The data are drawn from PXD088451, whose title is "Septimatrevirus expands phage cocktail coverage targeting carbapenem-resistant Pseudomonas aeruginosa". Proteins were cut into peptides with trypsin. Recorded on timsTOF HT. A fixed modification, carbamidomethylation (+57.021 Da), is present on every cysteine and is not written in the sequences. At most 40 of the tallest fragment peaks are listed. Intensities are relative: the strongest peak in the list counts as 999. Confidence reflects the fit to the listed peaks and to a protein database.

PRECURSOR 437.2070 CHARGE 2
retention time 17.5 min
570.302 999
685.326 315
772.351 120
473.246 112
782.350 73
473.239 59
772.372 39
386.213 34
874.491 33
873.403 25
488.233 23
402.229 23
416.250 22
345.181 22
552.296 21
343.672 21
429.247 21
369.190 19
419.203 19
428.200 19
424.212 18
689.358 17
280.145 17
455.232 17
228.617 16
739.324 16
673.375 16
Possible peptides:
* TSDPSNPR, 99%
Mods: none
Calculated mass: 872.3988 Da
Precursor error: +0.7 ppm
Explained intensity: 79%
Bonds covered: 5 of 7
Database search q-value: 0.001
Cleavage: one end was not made by the enzyme
Order not fixed by the main ion series: N6-R8
Labelled peaks: 228.617: y4-NH3²⁺ | 369.190: y3-NH3 | 386.213: y3 | 428.200: p-H2O²⁺ | 455.232: y4-H2O | 473.246: y4 | 552.296: y5-H2O | 570.302: y5 | 685.326: y6 | 772.351: y7 | 873.403: p